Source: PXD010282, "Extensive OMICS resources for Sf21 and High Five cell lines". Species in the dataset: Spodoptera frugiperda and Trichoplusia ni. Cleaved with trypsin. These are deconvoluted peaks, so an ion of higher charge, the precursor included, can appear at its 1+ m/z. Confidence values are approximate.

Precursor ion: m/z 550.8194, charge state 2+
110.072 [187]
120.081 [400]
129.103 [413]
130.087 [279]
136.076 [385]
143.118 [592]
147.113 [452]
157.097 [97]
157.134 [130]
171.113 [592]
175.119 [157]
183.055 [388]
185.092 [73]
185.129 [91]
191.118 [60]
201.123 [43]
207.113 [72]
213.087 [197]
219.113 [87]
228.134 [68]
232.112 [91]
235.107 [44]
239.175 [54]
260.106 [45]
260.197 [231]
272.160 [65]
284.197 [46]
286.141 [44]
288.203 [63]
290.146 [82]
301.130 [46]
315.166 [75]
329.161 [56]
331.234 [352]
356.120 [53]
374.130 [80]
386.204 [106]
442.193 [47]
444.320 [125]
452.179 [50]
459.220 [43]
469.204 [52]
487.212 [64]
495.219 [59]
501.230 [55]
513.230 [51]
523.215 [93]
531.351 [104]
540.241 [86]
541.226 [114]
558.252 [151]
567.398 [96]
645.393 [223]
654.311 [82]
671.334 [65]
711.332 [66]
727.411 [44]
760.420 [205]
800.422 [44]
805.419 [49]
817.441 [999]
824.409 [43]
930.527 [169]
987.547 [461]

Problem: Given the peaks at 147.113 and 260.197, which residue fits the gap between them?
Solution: gap=113.084; residue=leucine or isoleucine (L/I); residue mass=113.084

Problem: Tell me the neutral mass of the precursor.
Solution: Computed: 1099.624 Da. Method: (m/z − 1.00728) × 2.

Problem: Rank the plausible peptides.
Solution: LGLGDNSLAIK
Est. probability: 99%

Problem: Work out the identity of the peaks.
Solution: 129.103 (y1-H2O); 130.087 (y1-NH3); 143.118 (a2); 147.113 (y1); 157.134 (int. LA-CO); 171.113 (b2); 185.129 (int. LA); 201.123 (int. SL); 228.134 (int. GLG); 260.197 (y2); 272.160 (int. SLA); 284.197 (b3); 286.141 (int. LGD); 315.166 (int. NSL); 331.234 (y3); 374.130 (int. GDNS); 386.204 (int. NSLA); 444.320 (y4); 531.351 (y5); 645.393 (y6); 760.420 (y7); 800.422 (y8-NH3); 817.441 (y8); 824.409 (b9-NH3); 930.527 (y9); 987.547 (y10)